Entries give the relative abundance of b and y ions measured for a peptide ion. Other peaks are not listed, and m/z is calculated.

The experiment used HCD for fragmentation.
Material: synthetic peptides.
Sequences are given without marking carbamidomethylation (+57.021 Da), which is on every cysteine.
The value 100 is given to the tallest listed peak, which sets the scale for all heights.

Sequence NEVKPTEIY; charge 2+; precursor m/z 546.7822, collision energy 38
182.081	100	y1
244.093	86	b2
295.165	15	y2
343.161	54	b3
456.245	34	b8++
471.256	2	b4
568.309	3	b5
622.308	13	y5
669.357	4	b6
750.403	7	y6
798.399	27	b7
849.472	2	y7
911.483	2	b8

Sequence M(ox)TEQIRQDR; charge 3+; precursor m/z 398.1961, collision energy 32
175.119	71	y1
287.656	23	y4++
344.198	25	y5++
408.228	54	y6++
418.204	18	y3
472.749	100	y7++
523.273	33	y8++

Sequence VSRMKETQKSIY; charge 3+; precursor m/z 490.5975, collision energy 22
182.081	46	y1
295.165	2	y2
301.676	4	b5++
366.197	10	b6++
370.203	3	y6++
416.721	3	b7++
434.724	3	y7++
544.798	11	b9++
588.314	14	b10++
602.344	7	b5
644.856	100	b11++
685.858	10	y11++
739.398	8	y6
868.441	3	y7